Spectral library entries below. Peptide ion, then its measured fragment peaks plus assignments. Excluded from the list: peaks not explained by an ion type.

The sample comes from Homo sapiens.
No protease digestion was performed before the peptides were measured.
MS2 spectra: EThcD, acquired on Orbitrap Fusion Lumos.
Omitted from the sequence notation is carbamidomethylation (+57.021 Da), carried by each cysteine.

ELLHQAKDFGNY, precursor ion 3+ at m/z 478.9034
```text
mz:120.081 int:24 immonium F
mz:136.076 int:43 immonium Y
mz:182.082 int:27 y1
mz:215.140 int:100 a2
mz:225.124 int:30 b2-H2O
mz:243.135 int:29 b2
mz:635.832 int:31 c11++
mz:837.499 int:72 c7
mz:926.420 int:48 z8
mz:952.524 int:73 c8
mz:1063.476 int:27 z9
mz:1156.618 int:25 c10
mz:1157.617 int:26 c10 isotope
```
Confidence in the match: 99%

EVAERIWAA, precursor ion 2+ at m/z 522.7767
```text
mz:201.123 int:20 a2
mz:600.339 int:73 z5
mz:602.331 int:39 c5
mz:616.356 int:17 y5
mz:715.414 int:71 c6
mz:729.382 int:20 z6
mz:800.423 int:17 z7
mz:816.439 int:18 y7
mz:899.493 int:17 z8
mz:901.491 int:47 c7
mz:972.528 int:100 c8
```
Confidence in the match: 99%

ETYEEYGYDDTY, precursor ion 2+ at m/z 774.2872
```text
mz:136.076 int:74 immonium Y
mz:182.082 int:36 y1
mz:265.121 int:19 y2-H2O
mz:293.115 int:29 int(YE)
mz:422.159 int:14 int(YEE)
mz:495.179 int:17 y4-H2O
mz:523.205 int:25 b4
mz:540.232 int:89 c4
mz:634.224 int:16 b5-H2O
mz:652.244 int:16 b5
mz:669.270 int:42 c5
mz:715.255 int:25 y6-H2O
mz:733.272 int:38 y6
mz:832.345 int:22 c6
mz:889.352 int:63 c7
mz:896.333 int:100 y7
mz:1025.375 int:30 y8
mz:1035.400 int:30 b8
mz:1052.435 int:33 c8
mz:1154.431 int:28 y9
mz:1167.448 int:56 c9
mz:1282.484 int:26 c10
mz:1383.525 int:27 c11
```
Confidence in the match: 99%

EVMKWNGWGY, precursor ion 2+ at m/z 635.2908
```text
mz:136.077 int:13 immonium Y
mz:159.093 int:21 immonium W
mz:182.083 int:22 y1
mz:201.125 int:27 a2
mz:504.276 int:17 c4-H
mz:505.284 int:58 c4
mz:690.356 int:24 c5-H
mz:691.369 int:23 c5
mz:782.337 int:16 y6
mz:805.410 int:30 c6
mz:862.434 int:26 c7
mz:894.409 int:33 z7
mz:910.439 int:16 y7
mz:1048.518 int:35 c8
mz:1105.529 int:100 c9
mz:1140.527 int:34 y9
```
Confidence in the match: 99%